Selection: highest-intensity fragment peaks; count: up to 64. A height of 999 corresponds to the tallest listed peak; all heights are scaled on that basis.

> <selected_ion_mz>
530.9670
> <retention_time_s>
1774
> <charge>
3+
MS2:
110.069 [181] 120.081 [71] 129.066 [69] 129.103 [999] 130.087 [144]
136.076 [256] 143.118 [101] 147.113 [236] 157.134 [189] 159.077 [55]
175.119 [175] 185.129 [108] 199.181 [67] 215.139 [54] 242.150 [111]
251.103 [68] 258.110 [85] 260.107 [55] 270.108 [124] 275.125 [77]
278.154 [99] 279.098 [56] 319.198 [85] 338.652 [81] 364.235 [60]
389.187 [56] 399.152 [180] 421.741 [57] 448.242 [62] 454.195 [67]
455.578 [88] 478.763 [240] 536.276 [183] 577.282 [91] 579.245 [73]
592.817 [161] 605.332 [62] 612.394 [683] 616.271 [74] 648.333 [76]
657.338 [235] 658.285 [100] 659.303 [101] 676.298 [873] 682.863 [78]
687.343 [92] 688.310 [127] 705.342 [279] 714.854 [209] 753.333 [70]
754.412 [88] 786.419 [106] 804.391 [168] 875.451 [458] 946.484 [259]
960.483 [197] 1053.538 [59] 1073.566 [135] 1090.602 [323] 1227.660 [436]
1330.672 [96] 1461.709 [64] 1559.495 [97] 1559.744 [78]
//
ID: IIHHSYLDAPLRR, fairly high, 90%
Modifications: none | Calculated monoisotopic mass: 1589.8790 Da | Error: +0.1 ppm | Bond coverage: 5 of 12 | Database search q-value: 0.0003 | From protein: PQQ-binding-like beta-propeller repeat protein (FUT82_05460, A0A0B7GUK1) | Residues whose order the peaks leave open: S5-D8, A9-R12
Peak annotations:
Y immonium 136.076
y1 175.119
a2 199.181
b3 364.235
y11³⁺ 455.578
y10-H2O²⁺ 605.332
y5 612.394
y11²⁺ 682.863
y9-NH3 1073.566
y9 1090.602
y10 1227.660
Looks chimeric with: KMGAELGVKPGDEMK [z=3] - y1 147.113, y2 278.154, y5 579.245, y6 676.298, b8 786.419, y7 804.391, y9 960.483, y13 1330.672, y14 1461.709

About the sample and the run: The sample: organism: Treponema phagedenis; material: cell pellet. Digestion protease: trypsin. Recorded on Q Exactive.